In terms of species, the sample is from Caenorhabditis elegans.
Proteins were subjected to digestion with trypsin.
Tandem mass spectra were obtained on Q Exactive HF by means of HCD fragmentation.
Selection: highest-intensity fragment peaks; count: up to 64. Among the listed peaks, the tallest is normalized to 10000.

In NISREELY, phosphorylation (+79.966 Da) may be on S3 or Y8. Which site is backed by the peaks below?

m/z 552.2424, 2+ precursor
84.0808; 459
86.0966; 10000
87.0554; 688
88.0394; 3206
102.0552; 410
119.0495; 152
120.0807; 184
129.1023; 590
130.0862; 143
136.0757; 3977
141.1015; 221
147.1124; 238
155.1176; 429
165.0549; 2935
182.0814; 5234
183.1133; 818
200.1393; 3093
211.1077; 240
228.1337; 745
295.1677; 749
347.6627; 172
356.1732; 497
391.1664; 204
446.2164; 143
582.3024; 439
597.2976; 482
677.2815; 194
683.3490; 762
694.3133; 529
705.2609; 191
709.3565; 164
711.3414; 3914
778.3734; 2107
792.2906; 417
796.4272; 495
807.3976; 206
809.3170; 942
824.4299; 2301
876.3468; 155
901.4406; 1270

The modification lies on S3, hence NIS[+79.9663]REELY. When tested against y1 at 182.0814, y2 at 295.1677 and b6 at 809.3170, the placement at S3 holds and the placement at Y8 does not.

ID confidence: 99%
Explained peaks:
| m/z | ion |
|---|---|
| 182.0814 | y1 |
| 295.1677 | y2 |
| 709.3565 | y5 |
| 876.3468 | y6 |
| 228.1337 | b2 |
| 809.3170 | b6 |
| 778.3734 | y6-98 |
| 211.1077 | b2-17 |
| 582.3024 | b5-98 |
| 711.3414 | b6-98 |
| 792.2906 | b6-17 |
| 356.1732 | b6-98^2 |
| 824.4299 | b7-98 |
| 87.0554 | a1 |
| 200.1393 | a2 |
| 86.0966 | imm. L/I |
| 102.0552 | imm. E |
| 136.0757 | imm. Y |